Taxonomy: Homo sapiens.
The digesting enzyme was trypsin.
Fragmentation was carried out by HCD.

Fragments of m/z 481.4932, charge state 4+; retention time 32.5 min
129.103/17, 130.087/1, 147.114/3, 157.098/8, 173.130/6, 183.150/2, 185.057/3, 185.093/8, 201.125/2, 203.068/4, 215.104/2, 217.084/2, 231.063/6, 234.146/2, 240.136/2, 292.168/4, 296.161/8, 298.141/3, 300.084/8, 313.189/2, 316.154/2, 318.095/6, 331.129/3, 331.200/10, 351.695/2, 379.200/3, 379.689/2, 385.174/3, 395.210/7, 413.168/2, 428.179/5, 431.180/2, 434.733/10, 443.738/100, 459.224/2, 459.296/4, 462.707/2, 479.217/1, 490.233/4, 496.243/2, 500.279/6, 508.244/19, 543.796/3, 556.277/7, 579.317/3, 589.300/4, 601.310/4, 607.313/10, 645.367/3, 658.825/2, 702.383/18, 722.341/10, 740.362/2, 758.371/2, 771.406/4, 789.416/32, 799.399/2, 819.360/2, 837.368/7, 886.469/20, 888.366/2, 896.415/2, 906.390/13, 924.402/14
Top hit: KYSEVDDSLPSGGEKPSK
Confidence: 0.99
PTMs: none
Molecular formula: C82H131N21O32
Protein: CTD small phosphatase-like protein 2 (CTDSPL2, Q05D32)
Location: 26-43
Interpreted peaks:
m/z 129.103: y(1)-H2O
m/z 130.087: y(1)-NH3
m/z 147.114: y(1)
m/z 157.098: y(3)-H2O²⁺
m/z 173.130: int(SL-CO)
m/z 185.057: int(DS-H2O)
m/z 185.093: int(PS)
m/z 201.125: int(SL)
m/z 203.068: int(DS)
m/z 215.104: int(VD)
m/z 217.084: int(SE)
m/z 231.063: int(DD)
m/z 234.146: y(2)
m/z 292.168: b(2)
m/z 296.161: y(9)³⁺
m/z 298.141: int(SEV-H2O)
m/z 300.084: int(DDS-H2O)
m/z 313.189: y(3)-H2O
m/z 316.154: int(SEV)
m/z 318.095: int(DDS)
m/z 331.129: int(SGGE)
m/z 331.200: y(3)
m/z 351.695: y(7)²⁺
m/z 379.200: b(3)
m/z 395.210: y(8)²⁺
m/z 428.179: int(PSGGE)
m/z 431.180: int(SEVD)
m/z 434.733: y(9)-H2O²⁺
m/z 443.738: y(9)²⁺
m/z 459.296: y(4)
m/z 462.707: b(8)²⁺
m/z 479.217: int(YSEV)
m/z 490.233: b(4)-H2O
m/z 500.279: y(10)²⁺
m/z 508.244: b(4)
m/z 543.796: y(11)²⁺
m/z 556.277: int(PSGGEK)
m/z 579.317: a(5)
m/z 589.300: b(5)-H2O
m/z 601.310: y(12)²⁺
m/z 607.313: b(5)
m/z 645.367: y(6)
m/z 658.825: y(13)²⁺
m/z 702.383: y(7)
m/z 722.341: b(6)
m/z 771.406: y(8)-H2O
m/z 789.416: y(8)
m/z 819.360: b(7)-H2O
m/z 837.368: b(7)
m/z 886.469: y(9)
m/z 906.390: b(8)-H2O
m/z 924.402: b(8)